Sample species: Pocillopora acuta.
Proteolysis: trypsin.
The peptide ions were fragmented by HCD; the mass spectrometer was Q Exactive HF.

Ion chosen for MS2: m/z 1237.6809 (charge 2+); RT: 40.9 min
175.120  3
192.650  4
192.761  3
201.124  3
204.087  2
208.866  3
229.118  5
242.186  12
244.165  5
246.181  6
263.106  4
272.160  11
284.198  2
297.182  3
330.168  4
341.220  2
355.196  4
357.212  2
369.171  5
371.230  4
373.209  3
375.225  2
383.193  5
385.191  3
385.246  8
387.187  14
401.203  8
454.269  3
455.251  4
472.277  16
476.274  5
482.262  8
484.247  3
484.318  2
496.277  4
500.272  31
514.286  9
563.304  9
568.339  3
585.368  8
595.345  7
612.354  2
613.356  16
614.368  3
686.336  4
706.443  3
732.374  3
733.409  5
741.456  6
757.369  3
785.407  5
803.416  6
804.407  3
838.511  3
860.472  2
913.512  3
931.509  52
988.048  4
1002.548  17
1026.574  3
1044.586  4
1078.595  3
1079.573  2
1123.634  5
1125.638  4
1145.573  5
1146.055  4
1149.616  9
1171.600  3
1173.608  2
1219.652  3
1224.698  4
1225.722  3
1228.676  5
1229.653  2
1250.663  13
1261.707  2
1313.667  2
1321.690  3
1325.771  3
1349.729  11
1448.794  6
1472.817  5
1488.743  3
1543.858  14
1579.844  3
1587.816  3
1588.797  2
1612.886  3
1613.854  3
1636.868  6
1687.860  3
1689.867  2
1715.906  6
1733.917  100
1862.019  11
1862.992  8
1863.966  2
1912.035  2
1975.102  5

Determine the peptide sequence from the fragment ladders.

Precursor at m/z 1237.6809 and 2+, hence neutral mass 2473.347 Da.

Starting from water plus a proton (19.018), the y series reads from the C-terminus:
y2 246.181: +227.163 = tentatively K + V, order unknown
y3 375.225: +129.044 = E
y4 476.274: +101.049 = T
y5 563.304: +87.030 = S
y7 733.409: +170.105 = tentatively A + V, or G + L/I, order unknown
y9 931.509: +198.100 = tentatively P + T, order unknown
y10 1002.548: +71.039 = A
y11 1149.616: +147.068 = F
y12 1250.663: +101.047 = T
y13 1349.729: +99.066 = V
y14 1448.794: +99.065 = V
y15 1579.844: +131.050 = M
y16 1636.868: +57.024 = G
y17 1733.917: +97.049 = P
y18 1862.019: +128.102 = K
y19 1975.102: +113.083 = L/I
Subtract the last y ion from the whole peptide (MH+): 499.25 = an unresolved gap

Series: b; read from: N-terminus; start: a proton (1.007):
b2 229.118: +228.111 = tentatively D + L/I, or E + V, or M + P, order unknown
b3 330.168: +101.050 = T
b4 387.187: +57.019 = G
b5 500.272: +113.085 = L/I
b6 613.356: +113.084 = L/I
b7 741.456: +128.100 = K
b8 838.511: +97.055 = P
b10 1026.574: +188.063 = tentatively G + M, or S + T, order unknown
b11 1125.638: +99.064 = V
b12 1224.698: +99.060 = V
b14 1472.817: +248.119 = tentatively F + T, order unknown
b15 1543.858: +71.041 = A

These steps get as far as <228.111>TGLLKPGMVVTFA<198.100><170.105>STE<227.163>, leaving the gaps open. Read L as L or I.

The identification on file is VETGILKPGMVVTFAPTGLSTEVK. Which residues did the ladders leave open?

228.111 Da is VE, whose residues add up to 228.111.
198.100 Da is PT, whose residues add up to 198.100.
170.105 Da is GL, whose residues add up to 170.106.
227.163 Da is VK, whose residues add up to 227.163.
Calculated mass 2473.350 Da; observed 2473.347 Da.

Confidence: almost certain
Interpreted peaks: y2 (246.18), y3 (375.23), y4 (476.27), y5 (563.30), y7 (733.41), y9 (931.51), y10 (1002.55), y11 (1149.62), y12 (1250.66), y13 (1349.73), y14 (1448.79), y15 (1579.84), y16 (1636.87), y17 (1733.92), y18 (1862.02), y19 (1975.10), y19 2+ (988.05), y20 2+ (1044.59), y22 2+ (1123.63), b2 (229.12), b3 (330.17), b4 (387.19), b5 (500.27), b6 (613.36), b7 (741.46), b8 (838.51), b10 (1026.57), b11 (1125.64), b12 (1224.70), b14 (1472.82), b15 (1543.86), y3-H2O (357.21), y9-H2O (913.51), y17-H2O (1715.91), b4-H2O (369.17), b5-H2O (482.26), b6-H2O (595.35), a2 (201.12), a5 (472.28), prec-H2O 2+ (1228.68), int LK (242.19), int TGI (272.16), int GIL (284.20), int PGMV (385.19), int TGIL (385.25), int ETGI (401.20)